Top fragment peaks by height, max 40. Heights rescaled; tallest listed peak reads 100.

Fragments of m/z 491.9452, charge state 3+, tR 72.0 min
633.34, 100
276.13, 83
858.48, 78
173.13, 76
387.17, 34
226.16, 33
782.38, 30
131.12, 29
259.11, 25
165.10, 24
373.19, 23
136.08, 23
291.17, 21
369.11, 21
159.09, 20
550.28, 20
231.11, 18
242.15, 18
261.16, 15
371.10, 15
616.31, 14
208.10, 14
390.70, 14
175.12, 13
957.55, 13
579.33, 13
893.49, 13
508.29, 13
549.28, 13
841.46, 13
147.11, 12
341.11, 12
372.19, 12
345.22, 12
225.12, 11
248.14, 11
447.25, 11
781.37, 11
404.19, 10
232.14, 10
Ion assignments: 147.11 (y1) | 261.16 (y2) | 633.34 (y5) | 858.48 (y7) | 957.55 (y8) | 242.15 (b2) | 616.31 (y5-NH3) | 841.46 (y7-NH3) | 225.12 (b2-NH3) | 373.19 (int(PFQ)) | 404.19 (int(QFQ))
Call: LQFQVPKPFQNK, 99%
Chemical formula: C70H108N18O17
Explained intensity: 32%
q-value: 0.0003
Protein: PIFI-like Ig-like domain-containing protein (KK1_000227, A0A151SGV1)
Organism: Cajanus cajan
Neutral mass: 1472.814 Da
Order not fixed by the main ion series: L1-Q2, F3-Q4, P6-K7, P8-Q10

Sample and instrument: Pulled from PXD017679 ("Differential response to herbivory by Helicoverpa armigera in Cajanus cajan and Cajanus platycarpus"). Source organism: Cajanus cajan. Leaf proteomes of pod borer susceptible Cajanus cajan and resistant wild relative Cajanus platycarpus are compared after Helicoverpa armigera herbivory. The design likely includes control and herbivore-fed leaves at time points such as 96 h. Sample conditions: material: leaf. The digest was prepared with trypsin. Run on Q Exactive HF.